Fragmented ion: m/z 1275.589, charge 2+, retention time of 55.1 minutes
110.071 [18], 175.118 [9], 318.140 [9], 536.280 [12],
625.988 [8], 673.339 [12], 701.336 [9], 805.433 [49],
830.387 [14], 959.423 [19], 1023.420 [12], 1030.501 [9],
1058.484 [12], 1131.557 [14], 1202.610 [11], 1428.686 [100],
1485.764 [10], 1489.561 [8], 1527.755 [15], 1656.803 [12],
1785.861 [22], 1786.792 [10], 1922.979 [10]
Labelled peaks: 175.118 [y1]; 805.433 [y7]; 1131.557 [y11]; 1202.610 [y12]; 1428.686 [y14]; 1527.755 [y15]; 1656.803 [y16]; 1785.861 [y17]; 1023.420 [b8]; 701.336 [b6-CH4SO]; 959.423 [b8-CH4SO]; 110.071 [imm(H)]
Peptide: TIEM[+15.9949]HHEEVPEAGPGDNVGFNVR [highly likely]
Mods: oxidation on M4
Molecular formula: C108H164N32O38S
Intensity explained: 72%
Cleavages seen: 8 of 22
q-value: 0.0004
Protein: Elongation factor 1-alpha (tef1a2, D4GWR0)
Species: Haloferax volcanii
Measured neutral mass: 2549.163 Da
Residues the ladder does not order: T1-H6, P10-E11, G13-D16, N17-V22

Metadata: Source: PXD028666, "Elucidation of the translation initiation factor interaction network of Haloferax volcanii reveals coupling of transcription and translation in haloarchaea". Sample origin: Haloferax volcanii. Nickel-chelating Sepharose affinity eluates dialyzed, trypsin digested, C18 desalted; nanoLC on 50 cm C18 column, Orbitrap Velos Pro, data-dependent CID or HCD MS/MS; Proteome Discoverer SEQUEST search. Digestion: trypsin. Precursors were fragmented using HCD; instrument: LTQ Orbitrap Velos.